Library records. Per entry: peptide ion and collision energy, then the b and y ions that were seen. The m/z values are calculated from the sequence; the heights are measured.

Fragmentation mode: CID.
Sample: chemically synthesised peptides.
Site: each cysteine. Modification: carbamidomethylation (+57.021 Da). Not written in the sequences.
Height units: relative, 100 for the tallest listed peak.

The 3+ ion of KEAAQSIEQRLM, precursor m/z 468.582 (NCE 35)
MZ 150.058 INT 7.0 [y1]
MZ 258.145 INT 1.0 [b2]
MZ 263.142 INT 4.0 [y2]
MZ 264.642 INT 3.0 [b5(2+)]
MZ 274.155 INT 3.0 [y4(2+)]
MZ 308.158 INT 4.0 [b6(2+)]
MZ 329.182 INT 6.0 [b3]
MZ 338.676 INT 12.0 [y5(2+)]
MZ 364.701 INT 18.0 [b7(2+)]
MZ 395.218 INT 12.0 [y6(2+)]
MZ 400.219 INT 4.0 [b4]
MZ 419.243 INT 14.0 [y3]
MZ 429.222 INT 35.0 [b8(2+)]
MZ 438.734 INT 8.0 [y7(2+)]
MZ 493.251 INT 6.0 [b9(2+)]
MZ 502.763 INT 1.0 [y8(2+)]
MZ 528.278 INT 8.0 [b5]
MZ 538.282 INT 2.0 [y9(2+)]
MZ 547.302 INT 33.0 [y4]
MZ 571.302 INT 22.0 [b10(2+)]
MZ 573.800 INT 2.0 [y10(2+)]
MZ 615.310 INT 22.0 [b6]
MZ 627.844 INT 100.0 [b11(2+)]
MZ 638.322 INT 3.0 [y11(2+)]
MZ 676.345 INT 88.0 [y5]
MZ 728.394 INT 12.0 [b7]
MZ 789.429 INT 3.0 [y6]
MZ 857.436 INT 2.0 [b8]
MZ 876.461 INT 3.0 [y7]

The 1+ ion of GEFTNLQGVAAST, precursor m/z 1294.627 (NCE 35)
MZ 505.262 INT 1.0 [y6]
MZ 549.230 INT 3.0 [b5]
MZ 633.320 INT 10.0 [y7]
MZ 662.314 INT 6.0 [b6]
MZ 746.404 INT 7.0 [y8]
MZ 790.373 INT 12.0 [b7]
MZ 847.394 INT 7.0 [b8]
MZ 860.447 INT 4.0 [y9]
MZ 946.463 INT 61.0 [b9]
MZ 961.495 INT 4.0 [y10]
MZ 1017.500 INT 48.0 [b10]
MZ 1088.537 INT 100.0 [b11]
MZ 1108.563 INT 4.0 [y11]
MZ 1175.569 INT 74.0 [b12]

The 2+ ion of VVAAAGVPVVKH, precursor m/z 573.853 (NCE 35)
MZ 199.144 INT 10.0 [b2]
MZ 270.181 INT 15.0 [b3]
MZ 284.172 INT 10.0 [y2]
MZ 339.719 INT 2.0 [y6(2+)]
MZ 341.218 INT 14.0 [b4]
MZ 368.229 INT 2.0 [y7(2+)]
MZ 383.240 INT 6.0 [y3]
MZ 403.748 INT 7.0 [y8(2+)]
MZ 412.255 INT 15.0 [b5]
MZ 439.266 INT 22.0 [y9(2+)]
MZ 469.277 INT 33.0 [b6]
MZ 474.785 INT 100.0 [y10(2+)]
MZ 482.309 INT 2.0 [y4]
MZ 496.319 INT 7.0 [b11(2+)]
MZ 524.319 INT 19.0 [y11(2+)]
MZ 568.345 INT 2.0 [b7]
MZ 579.361 INT 23.0 [y5]
MZ 665.398 INT 3.0 [b8]
MZ 678.430 INT 12.0 [y6]
MZ 735.451 INT 77.0 [y7]
MZ 764.466 INT 8.0 [b9]
MZ 806.488 INT 48.0 [y8]
MZ 863.535 INT 9.0 [b10]
MZ 877.525 INT 18.0 [y9]
MZ 948.562 INT 35.0 [y10]
MZ 991.630 INT 6.0 [b11]

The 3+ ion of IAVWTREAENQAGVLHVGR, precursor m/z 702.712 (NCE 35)
MZ 234.638 INT 1.3 [y4(2+)]
MZ 284.197 INT 2.5 [b3]
MZ 291.180 INT 2.5 [y5(2+)]
MZ 331.209 INT 5.1 [y3]
MZ 340.714 INT 1.3 [y6(2+)]
MZ 369.224 INT 3.8 [y7(2+)]
MZ 404.743 INT 2.5 [y8(2+)]
MZ 464.256 INT 2.5 [b8(2+)]
MZ 468.268 INT 12.7 [y4]
MZ 468.772 INT 2.5 [y9(2+)]
MZ 470.276 INT 6.3 [b4]
MZ 525.794 INT 6.3 [y10(2+)]
MZ 571.324 INT 12.7 [b5]
MZ 581.352 INT 25.3 [y5]
MZ 585.799 INT 5.1 [b10(2+)]
MZ 590.315 INT 6.3 [y11(2+)]
MZ 625.834 INT 10.1 [y12(2+)]
MZ 649.828 INT 27.9 [b11(2+)]
MZ 680.420 INT 75.9 [y6]
MZ 685.347 INT 50.6 [b12(2+)]
MZ 690.355 INT 100.0 [y13(2+)]
MZ 713.857 INT 10.1 [b13(2+)]
MZ 727.425 INT 6.3 [b6]
MZ 737.442 INT 24.0 [y7]
MZ 763.392 INT 11.4 [b14(2+)]
MZ 768.406 INT 6.3 [y14(2+)]
MZ 808.479 INT 15.2 [y8]
MZ 818.929 INT 12.7 [y15(2+)]
MZ 856.468 INT 7.6 [b7]
MZ 888.463 INT 13.9 [b16(2+)]
MZ 911.969 INT 22.8 [y16(2+)]
MZ 927.505 INT 6.3 [b8]
MZ 936.537 INT 8.9 [y9]
MZ 937.997 INT 7.6 [b17(2+)]
MZ 961.503 INT 19.0 [y17(2+)]
MZ 966.508 INT 2.5 [b18(2+)]
MZ 997.022 INT 8.9 [y18(2+)]
MZ 1050.580 INT 1.3 [y10]
MZ 1056.547 INT 6.3 [b9]
MZ 1170.590 INT 3.8 [b10]
MZ 1298.649 INT 2.5 [b11]

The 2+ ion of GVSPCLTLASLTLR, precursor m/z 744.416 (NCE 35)
MZ 389.251 INT 5.0 [y3]
MZ 502.335 INT 3.0 [y4]
MZ 589.367 INT 10.0 [y5]
MZ 614.297 INT 8.0 [b6]
MZ 622.855 INT 100.0 [y11(2+)]
MZ 660.404 INT 10.0 [y6]
MZ 666.371 INT 41.0 [y12(2+)]
MZ 715.344 INT 4.0 [b7]
MZ 773.488 INT 7.0 [y7]
MZ 828.428 INT 4.0 [b8]
MZ 874.536 INT 9.0 [y8]
MZ 899.466 INT 5.0 [b9]
MZ 986.498 INT 2.0 [b10]
MZ 987.620 INT 4.0 [y9]
MZ 1099.582 INT 2.0 [b11]
MZ 1147.650 INT 1.0 [y10]
MZ 1244.703 INT 6.0 [y11]
MZ 1313.713 INT 1.0 [b13]

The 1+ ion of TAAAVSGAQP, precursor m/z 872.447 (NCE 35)
MZ 414.235 INT 3.0 [b5]
MZ 459.220 INT 4.0 [y5]
MZ 501.267 INT 2.0 [b6]
MZ 558.288 INT 3.0 [y6]
MZ 629.325 INT 18.0 [y7]
MZ 757.384 INT 100.0 [b9]

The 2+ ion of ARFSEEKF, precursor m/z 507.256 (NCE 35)
MZ 166.086 INT 9.0 [y1]
MZ 228.146 INT 4.0 [b2]
MZ 276.637 INT 2.0 [y4(2+)]
MZ 294.181 INT 11.0 [y2]
MZ 375.214 INT 3.0 [b3]
MZ 393.687 INT 1.0 [y6(2+)]
MZ 423.224 INT 19.0 [y3]
MZ 424.717 INT 12.0 [b7(2+)]
MZ 462.246 INT 7.0 [b4]
MZ 471.738 INT 4.0 [y7(2+)]
MZ 591.289 INT 61.0 [b5]
MZ 720.331 INT 100.0 [b6]
MZ 786.367 INT 4.0 [y6]
MZ 848.426 INT 26.0 [b7]

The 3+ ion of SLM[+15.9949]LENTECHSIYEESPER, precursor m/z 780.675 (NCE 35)
MZ 244.627 INT 1.0 [y4(2+)]
MZ 304.162 INT 1.0 [y2]
MZ 348.159 INT 7.0 [b3]
MZ 401.214 INT 9.0 [y3]
MZ 455.201 INT 8.0 [y7(2+)]
MZ 461.243 INT 5.0 [b4]
MZ 488.246 INT 21.0 [y4]
MZ 511.743 INT 2.0 [y8(2+)]
MZ 555.259 INT 1.0 [y9(2+)]
MZ 590.285 INT 9.0 [b5]
MZ 616.258 INT 8.0 [b10(2+)]
MZ 617.289 INT 25.0 [y5]
MZ 623.789 INT 7.0 [y10(2+)]
MZ 659.774 INT 17.0 [b11(2+)]
MZ 703.804 INT 16.0 [y11(2+)]
MZ 704.328 INT 11.0 [b6]
MZ 716.316 INT 45.0 [b12(2+)]
MZ 746.332 INT 28.0 [y6]
MZ 768.325 INT 15.0 [y12(2+)]
MZ 797.847 INT 3.0 [b13(2+)]
MZ 805.376 INT 3.0 [b7]
MZ 818.849 INT 12.0 [y13(2+)]
MZ 862.369 INT 13.0 [b14(2+)]
MZ 875.870 INT 56.0 [y14(2+)]
MZ 909.395 INT 100.0 [y7]
MZ 926.890 INT 17.0 [b15(2+)]
MZ 934.419 INT 3.0 [b8]
MZ 940.392 INT 51.0 [y15(2+)]
MZ 970.406 INT 11.0 [b16(2+)]
MZ 996.934 INT 84.0 [y16(2+)]
MZ 1022.479 INT 3.0 [y8]
MZ 1070.452 INT 68.0 [y17(2+)]
MZ 1083.454 INT 3.0 [b18(2+)]
MZ 1109.511 INT 2.0 [y9]
MZ 1231.508 INT 2.0 [b10]
MZ 1318.540 INT 1.0 [b11]
MZ 1431.624 INT 7.0 [b12]

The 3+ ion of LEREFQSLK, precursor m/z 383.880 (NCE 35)
MZ 130.602 INT 2.0 [y2(2+)]
MZ 147.113 INT 4.0 [y1]
MZ 243.134 INT 7.0 [b2]
MZ 260.197 INT 1.0 [y2]
MZ 264.642 INT 2.0 [b4(2+)]
MZ 311.682 INT 2.0 [y5(2+)]
MZ 338.177 INT 7.0 [b5(2+)]
MZ 347.229 INT 26.0 [y3]
MZ 402.206 INT 4.0 [b6(2+)]
MZ 445.722 INT 11.0 [b7(2+)]
MZ 454.253 INT 34.0 [y7(2+)]
MZ 475.287 INT 11.0 [y4]
MZ 502.264 INT 2.0 [b8(2+)]
MZ 518.775 INT 100.0 [y8(2+)]
MZ 528.278 INT 3.0 [b4]
MZ 622.356 INT 2.0 [y5]
MZ 675.346 INT 2.0 [b5]

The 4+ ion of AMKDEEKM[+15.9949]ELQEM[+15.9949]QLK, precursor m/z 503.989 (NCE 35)
MZ 147.113 INT 2.0 [y1]
MZ 203.085 INT 3.0 [b2]
MZ 260.197 INT 3.0 [y2]
MZ 268.149 INT 2.0 [y4(2+)]
MZ 331.180 INT 1.0 [b3]
MZ 332.670 INT 6.0 [y5(2+)]
MZ 352.650 INT 2.0 [b6(2+)]
MZ 370.160 INT 5.0 [b9(3+)]
MZ 388.255 INT 14.0 [y3]
MZ 396.700 INT 16.0 [y6(2+)]
MZ 407.855 INT 28.0 [b10(3+)]
MZ 416.697 INT 2.0 [b7(2+)]
MZ 446.207 INT 7.0 [b4]
MZ 450.541 INT 100.0 [b11(3+)]
MZ 453.242 INT 4.0 [y7(2+)]
MZ 480.235 INT 2.0 [y11(3+)]
MZ 490.215 INT 5.0 [b8(2+)]
MZ 493.555 INT 20.0 [b12(3+)]
MZ 523.250 INT 1.0 [y12(3+)]
MZ 535.291 INT 19.0 [y4]
MZ 542.567 INT 12.0 [b13(3+)]
MZ 554.736 INT 63.0 [b9(2+)]
MZ 561.592 INT 4.0 [y13(3+)]
MZ 575.249 INT 6.0 [b5]
MZ 585.253 INT 14.0 [b14(3+)]
MZ 591.281 INT 2.0 [y9(2+)]
MZ 604.290 INT 26.0 [y14(3+)]
MZ 611.278 INT 69.0 [b10(2+)]
MZ 622.948 INT 6.0 [b15(3+)]
MZ 647.970 INT 27.0 [y15(3+)]
MZ 655.328 INT 3.0 [y10(2+)]
MZ 664.333 INT 64.0 [y5]
MZ 675.307 INT 22.0 [b11(2+)]
MZ 704.292 INT 3.0 [b6]
MZ 739.829 INT 4.0 [b12(2+)]
MZ 792.392 INT 23.0 [y6]
MZ 813.346 INT 2.0 [b13(2+)]
MZ 832.387 INT 1.0 [b7]
MZ 877.376 INT 17.0 [b14(2+)]